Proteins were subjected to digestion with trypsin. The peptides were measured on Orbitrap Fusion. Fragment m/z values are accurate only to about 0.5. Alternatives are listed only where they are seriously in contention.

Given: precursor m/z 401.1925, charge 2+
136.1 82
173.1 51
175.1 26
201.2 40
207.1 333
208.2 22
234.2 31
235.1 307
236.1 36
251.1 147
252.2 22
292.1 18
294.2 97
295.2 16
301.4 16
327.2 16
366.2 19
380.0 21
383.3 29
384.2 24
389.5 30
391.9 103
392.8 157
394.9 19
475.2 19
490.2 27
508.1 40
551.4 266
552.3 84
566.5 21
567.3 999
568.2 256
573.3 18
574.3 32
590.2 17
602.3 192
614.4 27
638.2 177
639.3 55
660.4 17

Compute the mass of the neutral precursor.
800.370 Da. Working: subtract the proton mass 1.00728 from the m/z, then multiply by 2.

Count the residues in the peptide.
Number of residues: 7.

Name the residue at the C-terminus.
The residue is lysine (K).

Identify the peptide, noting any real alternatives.
* YAGSEFK (prob. 0.98)

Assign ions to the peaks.
y2 = 294.2, y5 = 567.3, y6 = 638.2, b2 = 235.1, b3 = 292.1, b5 = 508.1, b5-H2O = 490.2, a2 = 207.1, precursor-H2O++ = 391.9, y5 isotope = 568.2, y6 isotope = 639.3

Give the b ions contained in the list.
b2, b3 and b5.